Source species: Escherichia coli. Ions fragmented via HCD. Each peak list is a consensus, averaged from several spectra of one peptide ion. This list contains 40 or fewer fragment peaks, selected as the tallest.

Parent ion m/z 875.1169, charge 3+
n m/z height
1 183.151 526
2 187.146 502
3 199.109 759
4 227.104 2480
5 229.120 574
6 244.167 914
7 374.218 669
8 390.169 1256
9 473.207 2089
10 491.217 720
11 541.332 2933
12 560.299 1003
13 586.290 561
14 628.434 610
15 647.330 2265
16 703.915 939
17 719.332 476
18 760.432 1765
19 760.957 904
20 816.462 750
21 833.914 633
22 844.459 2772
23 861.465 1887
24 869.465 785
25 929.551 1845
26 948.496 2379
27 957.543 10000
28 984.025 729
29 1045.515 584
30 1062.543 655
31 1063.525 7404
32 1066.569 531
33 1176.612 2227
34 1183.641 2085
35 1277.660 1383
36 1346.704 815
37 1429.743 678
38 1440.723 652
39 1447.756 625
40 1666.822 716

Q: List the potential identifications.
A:
#1 TTGDRLSIIPEYTLN(deam)STLSWQAR | almost certain, 99%

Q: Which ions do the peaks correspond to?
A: 957.543 [b9+] | 1063.525 [y9+] | 844.459 [b8+] | 227.104 [int. PE] | 948.496 [y8+] | 647.330 [y5+] | 1176.612 [y10+] | 1183.641 [b11+] | 861.465 [y7+] | 929.551 [a9+] | 1277.660 [y11+] | 390.169 [int. PEY] | 560.299 [y4+] | 1346.704 [b12+] | 199.109 [int. PE-CO] | 816.462 [a8+] | 491.217 [int. PEYT] | 1666.822 [y14+] | 1429.743 [b13-H2O+] | 374.218 [y3+] | 1440.723 [y12+] | 833.914 [y14++] | 1447.756 [b13+] | 1045.515 [y9-H2O+] | 229.120 [int. LN(deam)] | 719.332 [int. PEYTLN(deam)]

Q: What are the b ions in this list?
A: b8, b9, b11, b12 and b13.